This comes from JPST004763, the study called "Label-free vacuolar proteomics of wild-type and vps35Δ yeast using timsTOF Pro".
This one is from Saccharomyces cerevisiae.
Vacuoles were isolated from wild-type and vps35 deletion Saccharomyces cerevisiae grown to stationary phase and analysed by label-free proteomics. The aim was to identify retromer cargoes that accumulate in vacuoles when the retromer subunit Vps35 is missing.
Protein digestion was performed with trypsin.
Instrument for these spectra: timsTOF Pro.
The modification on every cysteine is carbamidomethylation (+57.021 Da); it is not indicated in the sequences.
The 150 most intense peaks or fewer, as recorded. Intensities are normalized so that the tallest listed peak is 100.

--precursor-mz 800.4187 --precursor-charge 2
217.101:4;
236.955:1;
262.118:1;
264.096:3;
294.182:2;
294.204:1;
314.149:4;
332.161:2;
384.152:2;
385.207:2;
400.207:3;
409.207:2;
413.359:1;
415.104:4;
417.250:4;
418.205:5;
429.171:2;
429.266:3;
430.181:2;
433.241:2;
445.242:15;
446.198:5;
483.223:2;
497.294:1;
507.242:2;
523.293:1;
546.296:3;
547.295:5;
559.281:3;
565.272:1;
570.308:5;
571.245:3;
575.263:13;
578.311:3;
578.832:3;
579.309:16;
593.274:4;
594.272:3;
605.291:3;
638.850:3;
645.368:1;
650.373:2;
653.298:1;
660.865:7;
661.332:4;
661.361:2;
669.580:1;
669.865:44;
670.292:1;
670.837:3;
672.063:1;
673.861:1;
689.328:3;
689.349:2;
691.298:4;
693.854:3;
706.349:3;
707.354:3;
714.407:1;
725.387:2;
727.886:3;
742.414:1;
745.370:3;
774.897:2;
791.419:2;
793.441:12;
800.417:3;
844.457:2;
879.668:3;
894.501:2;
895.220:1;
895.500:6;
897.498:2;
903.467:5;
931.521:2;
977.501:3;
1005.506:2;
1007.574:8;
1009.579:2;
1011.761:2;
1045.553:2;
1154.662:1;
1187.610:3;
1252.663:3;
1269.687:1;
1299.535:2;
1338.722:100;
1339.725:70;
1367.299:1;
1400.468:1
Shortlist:
  FNPSFITTIGIDFK | 0.90
Mods: none
Formula: C77H114N16O21
Calculated monoisotopic mass: 1598.8344 Da
Backbone bonds with an ion: 8 of 13
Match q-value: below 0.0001
Protein's organism: Saccharomyces cerevisiae
Neutral mass: 1598.823 Da
Order not shown by the fragments: F1-N2, P3-S4, T8-I9, G10-I11, F13-K14
Fragment ions: 262.118 = b2; 294.182 = y2; 314.149 = internal PSF-H2O; 332.161 = internal PSF; 409.207 = y3; 418.205 = a4; 429.171 = b4-NH3; 429.266 = internal ITTI; 445.242 = internal PSFI; 446.198 = b4; 565.272 = a5; 575.263 = b5-H2O; 579.309 = y5; 593.274 = b5; 660.865 = y12-H2O++; 661.361 = y12-H2O++ iso1; 669.865 = y12++; 689.328 = b6-NH3; 706.349 = b6; 791.419 = parent-H2O++; 793.441 = y7; 800.417 = parent++; 894.501 = y8; 1007.574 = y9; 1154.662 = y10; 1338.722 = y12; 1339.725 = y12 iso1